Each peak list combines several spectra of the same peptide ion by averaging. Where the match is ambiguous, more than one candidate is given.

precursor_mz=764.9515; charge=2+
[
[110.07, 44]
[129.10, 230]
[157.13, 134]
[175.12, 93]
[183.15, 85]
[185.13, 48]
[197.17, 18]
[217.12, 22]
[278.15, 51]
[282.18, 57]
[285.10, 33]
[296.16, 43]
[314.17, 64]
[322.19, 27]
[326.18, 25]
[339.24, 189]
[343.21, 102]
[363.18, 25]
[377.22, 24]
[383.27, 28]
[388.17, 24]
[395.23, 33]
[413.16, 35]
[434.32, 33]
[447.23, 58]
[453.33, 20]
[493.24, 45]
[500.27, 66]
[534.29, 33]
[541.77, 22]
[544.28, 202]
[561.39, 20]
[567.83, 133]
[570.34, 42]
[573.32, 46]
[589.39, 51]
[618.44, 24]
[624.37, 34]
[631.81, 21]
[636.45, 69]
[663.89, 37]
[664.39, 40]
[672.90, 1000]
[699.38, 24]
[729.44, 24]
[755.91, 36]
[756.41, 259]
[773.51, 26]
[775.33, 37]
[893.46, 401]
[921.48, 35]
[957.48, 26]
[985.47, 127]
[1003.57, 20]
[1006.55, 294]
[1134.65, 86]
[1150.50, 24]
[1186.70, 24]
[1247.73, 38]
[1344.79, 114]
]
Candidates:
- AIPLKLHGENIPAR (confidence 99%)
Mods: none
Theoretical neutral mass: 1527.8885 Da
Matched intensity: 69%
Bond coverage: 11 of 13
Order not fixed by the main ion series: N10-I11, P12-A13
Annotation: 175.12 y1, 343.21 y3, 570.34 y5, 699.38 y6, 756.41 y7, 893.46 y8, 447.23 y8^2, 1006.55 y9, 1134.65 y10, 567.83 y10^2, 1247.73 y11, 624.37 y11^2, 1344.79 y12, 672.90 y12^2, 729.44 y13^2, 185.13 b2, 282.18 b3, 636.45 b6, 773.51 b7, 1186.70 b11, 326.18 y3-17, 663.89 y12-18^2, 664.39 y12-17^2, 618.44 b6-18, 157.13 a2, 339.24 int(PLK), 589.39 int(PLKLH), 110.07 Imm-H

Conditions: The sample originates from Escherichia coli. Fragmented using HCD.